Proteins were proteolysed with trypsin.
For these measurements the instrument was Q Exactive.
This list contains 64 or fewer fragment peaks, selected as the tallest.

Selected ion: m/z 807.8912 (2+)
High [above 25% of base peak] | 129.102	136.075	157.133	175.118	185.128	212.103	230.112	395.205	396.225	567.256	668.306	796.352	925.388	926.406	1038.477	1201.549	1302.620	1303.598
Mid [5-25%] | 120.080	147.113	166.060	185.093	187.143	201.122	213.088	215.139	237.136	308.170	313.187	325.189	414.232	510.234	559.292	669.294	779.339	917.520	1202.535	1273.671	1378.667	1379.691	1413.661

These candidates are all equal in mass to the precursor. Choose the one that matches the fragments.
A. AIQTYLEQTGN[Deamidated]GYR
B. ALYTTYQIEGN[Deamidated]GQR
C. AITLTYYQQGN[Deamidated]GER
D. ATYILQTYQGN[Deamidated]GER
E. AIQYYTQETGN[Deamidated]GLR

A
b and y ions that find a matching peak: 13 for A, 2 for B, 2 for C, 2 for D and 4 for E.

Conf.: 0.99
Peak annotations: y3 395.205, y9 1038.477, a2 157.133, y8 925.388, y1 175.118, imm(Y) 136.075, int(QT-18) 212.103, y11 1302.620, y10 1201.549, b2 185.128, y6 668.306, y7 796.352, b4-18 396.225, y5 567.256, int(QT) 230.112, b3 313.187, b4 414.232, y4 510.234, b5-18 559.292, y7-17 779.339